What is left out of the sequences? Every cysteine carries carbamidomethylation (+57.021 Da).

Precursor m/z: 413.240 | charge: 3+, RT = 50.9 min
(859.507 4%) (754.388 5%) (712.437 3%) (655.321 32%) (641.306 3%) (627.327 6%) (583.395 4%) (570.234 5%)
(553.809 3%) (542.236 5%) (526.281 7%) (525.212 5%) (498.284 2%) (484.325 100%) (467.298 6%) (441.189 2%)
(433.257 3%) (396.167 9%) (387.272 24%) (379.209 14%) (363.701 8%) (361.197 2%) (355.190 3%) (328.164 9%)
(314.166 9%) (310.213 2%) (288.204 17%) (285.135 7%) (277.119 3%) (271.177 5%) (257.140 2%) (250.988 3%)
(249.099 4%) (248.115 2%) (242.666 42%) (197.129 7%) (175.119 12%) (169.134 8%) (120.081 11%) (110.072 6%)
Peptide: LQHFEVPVLR 99%
Modifications: none
Formula: C58H92N16O14
Intensity explained: 86%
From protein: Cystatin-F (CST7, O76096)
Taxon: Homo sapiens
Observed mass: 1236.698 Da
Stretches of unproven order: L1-H3
Annotated peaks: y1+ 175.12, y2+ 288.20, y3+ 387.27, y4+ 484.33, y4++ 242.67, y5+ 583.40, y6+ 712.44, y7+ 859.51, b3+ 379.21, b4+ 526.28, b5+ 655.32, b5++ 328.16, b6+ 754.39, y2-NH3+ 271.18, y4-NH3+ 467.30, y9-H2O++ 553.81, b3-H2O+ 361.20, a4+ 498.28, a5+ 627.33, VP-CO internal 169.13, VP internal 197.13, HF-CO internal 257.14, FE internal 277.12, HF internal 285.14, PVL internal 310.21, QHFE internal 542.24, immonium H 110.07, immonium F 120.08

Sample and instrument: The analysed material came from Homo sapiens. The fragmentation method was HCD.